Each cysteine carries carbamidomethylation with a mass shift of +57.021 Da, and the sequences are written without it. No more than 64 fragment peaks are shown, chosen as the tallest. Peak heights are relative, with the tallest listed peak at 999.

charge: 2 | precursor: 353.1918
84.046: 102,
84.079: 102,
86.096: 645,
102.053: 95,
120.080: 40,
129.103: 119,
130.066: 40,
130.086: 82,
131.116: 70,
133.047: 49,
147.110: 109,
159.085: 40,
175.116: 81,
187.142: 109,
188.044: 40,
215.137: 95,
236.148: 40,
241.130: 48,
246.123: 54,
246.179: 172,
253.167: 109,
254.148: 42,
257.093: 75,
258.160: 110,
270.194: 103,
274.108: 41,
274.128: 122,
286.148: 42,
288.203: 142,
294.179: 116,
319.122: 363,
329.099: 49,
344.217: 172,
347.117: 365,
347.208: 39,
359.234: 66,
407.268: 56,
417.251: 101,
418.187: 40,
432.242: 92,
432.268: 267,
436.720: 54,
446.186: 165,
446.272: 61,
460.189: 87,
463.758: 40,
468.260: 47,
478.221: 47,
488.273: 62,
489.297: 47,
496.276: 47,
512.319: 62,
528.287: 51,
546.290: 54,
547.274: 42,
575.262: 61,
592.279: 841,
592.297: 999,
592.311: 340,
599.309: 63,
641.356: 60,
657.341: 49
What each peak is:
147.110	y1
246.179	y2
489.297	y5
274.108	b3
129.103	y1-H2O
130.086	y1-NH3
236.148	y5-H2O++
84.079	Imm-K-NH3
Candidate: TDGSVVK
How sure: weak
Other candidates: SSVDAVK - very weak
The evidence is split between these peptides.
Neutral mass: 704.369 Da

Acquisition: The sample is from Homo sapiens. The sample: material: induced pluripotent stem cells; strain: 32R1-P32. Protease for the digest: trypsin. Mass spectrometer used: TripleTOF 5600.